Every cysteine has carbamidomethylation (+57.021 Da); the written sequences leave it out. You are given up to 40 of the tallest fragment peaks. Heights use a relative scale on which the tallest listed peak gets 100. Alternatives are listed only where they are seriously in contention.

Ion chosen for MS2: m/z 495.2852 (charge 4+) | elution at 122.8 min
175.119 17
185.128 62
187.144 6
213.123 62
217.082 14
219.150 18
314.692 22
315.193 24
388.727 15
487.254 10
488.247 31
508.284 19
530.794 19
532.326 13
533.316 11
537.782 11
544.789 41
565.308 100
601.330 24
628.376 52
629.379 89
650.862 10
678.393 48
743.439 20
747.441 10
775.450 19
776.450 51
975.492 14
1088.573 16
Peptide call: KRYPTAEEILVLGGYLR - good
Elemental formula: C91H148N24O25
Theoretical neutral mass: 1977.1047 Da
Share of listed intensity explained: 38%
Cleavages seen: 7 of 16
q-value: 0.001
Species: Homo sapiens
Observed mass: 1977.112 Da
Residues whose order the peaks leave open: K1-E8, G14-L16
Identified fragments:
565.308: y5
678.393: y6
544.789: b9^2
488.247: b8^2
601.330: b10^2
508.284: y4
175.119: y1
1088.573: b9
975.492: b8
650.862: b11^2

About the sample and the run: Organism(s): Homo sapiens. Sample conditions: strain: MiaPaCa-2; material: cell lysate immunoprecipitate; genotype: Flag-NUPR1 overexpression; treatment: glucose starvation; time: 24 h; extract: anti-Flag immunoprecipitation. Proteins were subjected to digestion with trypsin. Mass spectrometer: Q Exactive Plus. Fragmentation method: HCD.